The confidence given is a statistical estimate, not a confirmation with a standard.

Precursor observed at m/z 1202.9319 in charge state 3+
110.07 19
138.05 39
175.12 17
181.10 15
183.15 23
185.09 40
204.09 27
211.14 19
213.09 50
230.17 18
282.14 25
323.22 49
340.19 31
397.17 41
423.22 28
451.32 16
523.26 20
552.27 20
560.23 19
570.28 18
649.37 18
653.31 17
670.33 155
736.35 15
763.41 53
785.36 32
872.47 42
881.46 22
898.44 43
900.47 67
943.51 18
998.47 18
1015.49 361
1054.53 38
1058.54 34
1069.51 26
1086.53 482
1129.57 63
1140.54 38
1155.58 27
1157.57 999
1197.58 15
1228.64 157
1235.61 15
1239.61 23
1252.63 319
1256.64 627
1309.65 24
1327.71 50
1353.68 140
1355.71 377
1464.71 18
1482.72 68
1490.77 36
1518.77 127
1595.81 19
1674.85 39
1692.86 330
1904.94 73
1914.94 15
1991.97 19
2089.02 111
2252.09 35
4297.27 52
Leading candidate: (tmtpro)-ALC(cam)NHDAAVVYPSPDPLETPTGVLDFYGQR - 0.99
Modified residues: a TMTpro tag on the N-terminus and carbamidomethylation on C3 | Mass error: -1.3 ppm | Protein's organism: Rattus norvegicus
Identified fragments: {"b8": 1157.57, "b9": 1256.64, "b7": 1086.53, "b10": 1355.71, "b6": 1015.49, "y15": 1692.86, "y11": 1252.63, "a9": 1228.64, "y5": 670.33, "y12": 1353.68, "b11": 1518.77, "y19": 2089.02, "y17": 1904.94, "y13": 1482.72, "b5": 900.47, "a8": 1129.57, "b4": 763.41, "a10": 1327.71, "internal PD": 213.09, "y7": 898.44, "a5": 872.47, "internal PSPD": 397.17, "internal PS": 185.09, "y15-H2O": 1674.85, "b8-NH3": 1140.54, "y9": 1054.53, "a11": 1490.77, "y20": 2252.09, "a7": 1058.54, "y6": 785.36, "internal PLE": 340.19, "internal PDPL": 423.22, "y10": 1155.58, "b7-NH3": 1069.51, "internal PSP": 282.14, "b9-NH3": 1239.61, "internal PL-CO": 183.15, "internal PDPLE": 552.27, "y4": 523.26, "internal PL": 211.14, "y18": 1991.97, "Imm-H": 110.07, "y14": 1595.81, "b8-H2O++": 570.28, "y13-H2O": 1464.71, "b6-NH3": 998.47, "b3": 649.37, "y1": 175.12, "internal PDPLET": 653.31, "b15": 1914.94, "y11-NH3": 1235.61}

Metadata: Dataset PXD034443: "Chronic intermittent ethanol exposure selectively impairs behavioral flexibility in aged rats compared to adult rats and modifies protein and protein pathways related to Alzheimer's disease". organism=Rattus norvegicus. Sample details: material: hippocampus; time: young adult (8 weeks old at start); tmt mix: ethanol gavage and water gavage rats; fraction: 22. Digested with trypsin. MS instrument: Q Exactive HF.